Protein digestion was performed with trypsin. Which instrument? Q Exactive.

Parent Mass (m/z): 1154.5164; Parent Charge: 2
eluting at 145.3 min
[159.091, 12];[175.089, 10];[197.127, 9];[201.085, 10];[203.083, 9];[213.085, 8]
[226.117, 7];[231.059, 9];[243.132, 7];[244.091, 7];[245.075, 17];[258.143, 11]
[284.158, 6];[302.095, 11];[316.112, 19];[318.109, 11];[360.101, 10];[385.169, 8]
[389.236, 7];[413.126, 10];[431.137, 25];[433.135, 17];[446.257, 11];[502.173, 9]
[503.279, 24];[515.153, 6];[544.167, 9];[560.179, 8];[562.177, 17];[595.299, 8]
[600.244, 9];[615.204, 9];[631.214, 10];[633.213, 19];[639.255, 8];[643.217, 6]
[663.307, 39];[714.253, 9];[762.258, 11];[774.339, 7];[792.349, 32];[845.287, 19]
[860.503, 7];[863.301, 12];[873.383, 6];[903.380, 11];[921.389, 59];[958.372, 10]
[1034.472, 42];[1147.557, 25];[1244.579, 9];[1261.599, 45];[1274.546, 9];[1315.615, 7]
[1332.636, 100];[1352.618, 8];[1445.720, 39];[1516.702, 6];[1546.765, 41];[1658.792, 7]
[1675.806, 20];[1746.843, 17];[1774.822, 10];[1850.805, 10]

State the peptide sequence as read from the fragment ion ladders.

Converting the precursor at m/z 1154.5164 (2+) to neutral mass gives 2307.018 Da.

y ladder (C-terminus first), start = water + proton (19.018):
y? 389.236: +370.218 = a gap of unknown composition
y? 446.257: +57.021 = G
y? 503.279: +57.022 = G
y? 663.307: +160.028 = C(+57.02)
y? 792.349: +129.042 = E
y? 921.389: +129.040 = E
y? 1034.472: +113.083 = L/I
y? 1147.557: +113.085 = L/I
y? 1261.599: +114.042 = N
y? 1332.636: +71.037 = A
y? 1445.720: +113.084 = L/I
y? 1546.765: +101.045 = T
y? 1675.806: +129.041 = E
y? 1746.843: +71.037 = A
How far from the last y ion to MH+? 561.18 = a gap of unknown composition

b series, N-terminal end first, starting from the mass of a proton (1.007):
b2 203.083: +202.076 = maybe A + M, or D + S, or T + T; order not shown
b3 318.109: +115.026 = D
b4 433.135: +115.026 = D
b5 562.177: +129.042 = E
b6 633.213: +71.036 = A
b7 762.258: +129.045 = E
b8 863.301: +101.043 = T
b? 1274.546: +411.245 = a gap of unknown composition

These steps get as far as <gap 202.076>DDEAETLANLLEEC[Carbamidomethyl]GG<gap 370.218>, leaving the gaps open. Mass does not tell L from I, so L stands for either.

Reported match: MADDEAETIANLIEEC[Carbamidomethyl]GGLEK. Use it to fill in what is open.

MA weighs 202.078, for the gap of 202.076.
LEK weighs 370.222, for the gap of 370.218.
Whole peptide: calculated 2307.025 Da, measured 2307.018.

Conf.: 0.99
Assignments: 1332.636 y12, 921.389 y8, 1261.599 y11, 1034.472 y9, 1546.765 y14, 663.307 y6, 1445.720 y13, 792.349 y7, 431.137 internal ADDE, 1147.557 y10, 503.279 y5, 1675.806 y15, 633.213 b6, 316.112 internal DEA, 845.287 b8-H2O, 245.075 internal DE, 1746.843 y16, 433.135 b4, 562.177 b5, 863.301 b8, 903.380 y8-H2O, 302.095 internal ADD, 446.257 y4, 318.109 b3, 258.143 y2-H2O, 762.258 b7, 201.085 internal EA, 175.089 a2, 360.101 internal DDE, 958.372 b9-H2O, 544.167 b5-H2O, 1274.546 b12, 615.204 b6-H2O, 231.059 internal DD, 203.083 b2, 1244.579 y11-NH3, 389.236 y3, 774.339 y7-H2O, 243.132 internal IE, 1658.792 y15-NH3, 1315.615 y12-NH3